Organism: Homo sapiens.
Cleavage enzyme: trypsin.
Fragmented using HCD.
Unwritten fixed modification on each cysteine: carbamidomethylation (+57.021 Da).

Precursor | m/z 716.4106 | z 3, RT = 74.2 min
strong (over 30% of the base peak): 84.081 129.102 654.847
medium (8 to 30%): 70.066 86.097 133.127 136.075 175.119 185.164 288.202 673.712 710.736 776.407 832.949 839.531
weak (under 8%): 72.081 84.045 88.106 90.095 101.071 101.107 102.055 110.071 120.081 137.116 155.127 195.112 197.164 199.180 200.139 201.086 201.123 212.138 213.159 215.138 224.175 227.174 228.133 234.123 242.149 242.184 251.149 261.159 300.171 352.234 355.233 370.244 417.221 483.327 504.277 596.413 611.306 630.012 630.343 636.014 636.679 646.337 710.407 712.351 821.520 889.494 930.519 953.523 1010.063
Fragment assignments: y1 +R (175.119), y2 +L (288.202), y4 +SE (504.277), y10^2+ (654.847), y12^2+ +KD (776.407), y13^2+ +I (832.949), y14^2+ +L (889.494), y15^2+ +Q (953.523), y15^3+ (636.014), y16^2+ +L (1010.063), y16^3+ (673.712), b2 +KL (242.184), b3 +Q (370.244), b4 +L (483.327), b5 +I (596.413), b7 +KD (839.531), b15^2+ (930.519), y10-NH3^2+ (646.337), b2-H2O (224.175), b3-H2O (352.234), b7-H2O (821.520), a1 (101.107), precursor-H2O^3+ (710.407), precursor-NH3^3+ (710.736), internal-LI-CO (199.180), internal-LI (227.174), internal-LQ (242.149), internal-LQL (355.233), imm. V (72.081), imm. E-H2O (84.045), imm. K-NH3 (84.081), imm. L/I (86.097), imm. Q (101.071), imm. E (102.055), imm. Y (136.075)
Possible sequences:
1. KLQLIKDYREKVESELR: secure
Protein: 14-3-3 protein theta (YWHAQ, P27348)
Protein positions: 75-91
Species: Homo sapiens
Order not fixed by the main ion series: K6-D7, Y8-E13, S14-E15